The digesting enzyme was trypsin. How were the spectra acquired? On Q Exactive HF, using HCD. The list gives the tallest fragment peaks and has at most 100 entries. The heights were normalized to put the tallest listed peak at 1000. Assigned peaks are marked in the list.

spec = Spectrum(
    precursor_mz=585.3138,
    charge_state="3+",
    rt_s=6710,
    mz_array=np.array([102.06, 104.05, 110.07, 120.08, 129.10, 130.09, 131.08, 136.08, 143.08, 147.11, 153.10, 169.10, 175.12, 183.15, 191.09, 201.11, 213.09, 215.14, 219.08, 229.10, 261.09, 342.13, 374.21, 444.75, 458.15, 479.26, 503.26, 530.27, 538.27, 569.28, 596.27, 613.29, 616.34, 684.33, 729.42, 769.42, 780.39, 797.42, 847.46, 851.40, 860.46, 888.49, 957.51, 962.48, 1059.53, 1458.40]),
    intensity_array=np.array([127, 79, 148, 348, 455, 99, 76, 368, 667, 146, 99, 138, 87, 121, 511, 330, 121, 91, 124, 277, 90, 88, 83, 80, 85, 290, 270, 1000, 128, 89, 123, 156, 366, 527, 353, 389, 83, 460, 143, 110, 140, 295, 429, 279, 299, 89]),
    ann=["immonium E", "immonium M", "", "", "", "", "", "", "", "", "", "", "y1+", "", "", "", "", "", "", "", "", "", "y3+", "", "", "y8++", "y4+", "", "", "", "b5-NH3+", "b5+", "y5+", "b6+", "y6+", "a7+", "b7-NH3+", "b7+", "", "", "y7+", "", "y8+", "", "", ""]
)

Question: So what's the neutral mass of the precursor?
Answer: Taking the proton mass 1.00728 off the m/z and then multiplying by 3 gives 1752.920 Da.

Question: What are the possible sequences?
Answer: RPETEAIPMLLEQAR
Chance of being right: 0.99

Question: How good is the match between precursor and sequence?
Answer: The mass error is +0.2 ppm, as the calculated m/z is 585.3137.

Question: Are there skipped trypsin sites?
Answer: Zero missed sites.